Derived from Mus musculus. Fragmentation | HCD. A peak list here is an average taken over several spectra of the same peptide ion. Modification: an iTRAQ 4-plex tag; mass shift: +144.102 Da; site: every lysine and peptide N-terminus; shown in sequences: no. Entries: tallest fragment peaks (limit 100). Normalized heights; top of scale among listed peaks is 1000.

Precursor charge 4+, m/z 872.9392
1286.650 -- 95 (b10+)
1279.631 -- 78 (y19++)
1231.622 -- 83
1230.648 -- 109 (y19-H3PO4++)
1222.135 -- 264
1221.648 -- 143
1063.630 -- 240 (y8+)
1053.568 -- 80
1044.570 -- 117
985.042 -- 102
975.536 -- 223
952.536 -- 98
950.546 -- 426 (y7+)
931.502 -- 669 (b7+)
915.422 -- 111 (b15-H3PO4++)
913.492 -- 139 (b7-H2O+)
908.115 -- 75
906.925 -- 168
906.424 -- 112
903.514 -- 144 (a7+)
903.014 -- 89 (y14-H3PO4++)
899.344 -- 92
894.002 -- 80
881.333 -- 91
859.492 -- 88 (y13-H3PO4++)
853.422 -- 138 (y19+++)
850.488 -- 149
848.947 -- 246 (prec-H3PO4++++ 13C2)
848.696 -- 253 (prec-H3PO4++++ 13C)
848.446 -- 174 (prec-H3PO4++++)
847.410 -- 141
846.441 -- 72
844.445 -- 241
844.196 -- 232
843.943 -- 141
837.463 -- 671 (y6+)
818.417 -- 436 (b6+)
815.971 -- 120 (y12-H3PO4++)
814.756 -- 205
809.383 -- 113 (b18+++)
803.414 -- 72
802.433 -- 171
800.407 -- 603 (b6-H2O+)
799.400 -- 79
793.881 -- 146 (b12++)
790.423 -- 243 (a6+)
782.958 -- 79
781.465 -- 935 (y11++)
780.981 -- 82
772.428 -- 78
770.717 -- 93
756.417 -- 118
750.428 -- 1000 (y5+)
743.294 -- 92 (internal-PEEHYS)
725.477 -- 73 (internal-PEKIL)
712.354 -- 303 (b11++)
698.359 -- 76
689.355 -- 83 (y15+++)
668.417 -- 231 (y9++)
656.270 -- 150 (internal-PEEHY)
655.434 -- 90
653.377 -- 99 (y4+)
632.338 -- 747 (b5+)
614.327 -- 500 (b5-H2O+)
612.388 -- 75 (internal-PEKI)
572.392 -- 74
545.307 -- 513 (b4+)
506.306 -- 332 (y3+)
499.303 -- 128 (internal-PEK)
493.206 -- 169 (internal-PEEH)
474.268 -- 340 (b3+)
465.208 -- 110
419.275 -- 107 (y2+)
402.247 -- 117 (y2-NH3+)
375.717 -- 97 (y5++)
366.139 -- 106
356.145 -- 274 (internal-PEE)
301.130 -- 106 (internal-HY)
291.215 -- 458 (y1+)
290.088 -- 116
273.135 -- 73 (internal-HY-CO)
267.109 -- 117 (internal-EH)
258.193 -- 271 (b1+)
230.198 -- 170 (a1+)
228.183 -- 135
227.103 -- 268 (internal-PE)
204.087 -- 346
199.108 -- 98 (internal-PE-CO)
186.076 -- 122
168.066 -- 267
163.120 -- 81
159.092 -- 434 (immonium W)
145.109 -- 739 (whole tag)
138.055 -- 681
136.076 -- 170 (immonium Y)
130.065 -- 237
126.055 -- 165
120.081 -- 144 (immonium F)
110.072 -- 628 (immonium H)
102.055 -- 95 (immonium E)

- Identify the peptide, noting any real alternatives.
  ISEASWLPEEHYSSS[Phospho]PEKILSPFSQK (prob. 90%); ISEASWLPEEHYSS[Phospho]SPEKILSPFSQK (prob. 5%)
Positional isomers that this scan does not fully resolve.